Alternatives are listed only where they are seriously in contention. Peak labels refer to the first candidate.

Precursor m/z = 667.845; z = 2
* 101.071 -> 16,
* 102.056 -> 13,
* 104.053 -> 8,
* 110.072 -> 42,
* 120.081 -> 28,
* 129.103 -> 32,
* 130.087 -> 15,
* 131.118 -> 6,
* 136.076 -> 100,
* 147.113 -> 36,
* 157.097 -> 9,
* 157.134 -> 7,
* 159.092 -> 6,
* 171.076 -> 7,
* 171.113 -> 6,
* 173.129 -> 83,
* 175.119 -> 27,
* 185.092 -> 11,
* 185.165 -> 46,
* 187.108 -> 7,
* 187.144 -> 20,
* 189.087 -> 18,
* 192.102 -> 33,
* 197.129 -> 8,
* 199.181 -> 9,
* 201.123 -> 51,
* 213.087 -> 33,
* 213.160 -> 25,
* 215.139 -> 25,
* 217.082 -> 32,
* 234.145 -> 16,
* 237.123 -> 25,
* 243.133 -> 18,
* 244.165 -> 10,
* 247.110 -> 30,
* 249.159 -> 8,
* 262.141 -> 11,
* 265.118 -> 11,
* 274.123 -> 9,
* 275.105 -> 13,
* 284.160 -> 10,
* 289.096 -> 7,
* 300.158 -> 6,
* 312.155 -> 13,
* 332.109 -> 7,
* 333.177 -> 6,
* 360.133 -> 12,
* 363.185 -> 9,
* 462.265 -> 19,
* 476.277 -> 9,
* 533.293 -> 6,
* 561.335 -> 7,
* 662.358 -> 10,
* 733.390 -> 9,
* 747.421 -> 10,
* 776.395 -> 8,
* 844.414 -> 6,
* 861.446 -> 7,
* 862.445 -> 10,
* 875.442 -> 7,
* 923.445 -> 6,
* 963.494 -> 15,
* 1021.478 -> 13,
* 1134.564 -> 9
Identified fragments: 147.113 (y1); 234.145 (y2); 363.185 (y3); 476.277 (y4); 662.358 (y5); 733.390 (y6); 861.446 (y7); 1021.478 (y8); 1134.564 (y9); 201.123 (b2); 129.103 (y1-H2O); 130.087 (y1-NH3); 844.414 (y7-NH3); 173.129 (a2); 360.133 (internal C[+57.0215]QA); 101.071 (Imm-Q); 102.056 (Imm-E); 159.092 (Imm-W)
Peptide candidates:
* TVIC[+57.0215]QAWLESK (99%)
Molecular formula: C59H95N15O18S | Bonds covered: 9 of 10 | Neutral mass: 1333.675 Da | Stretches of unproven order: T1-V2

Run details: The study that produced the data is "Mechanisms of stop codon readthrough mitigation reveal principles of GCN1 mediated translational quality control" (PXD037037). Organisms in this study: Caenorhabditis elegans and Homo sapiens. Protease used: trypsin. The fragmentation method was HCD, and the measurements were made on Q Exactive HF.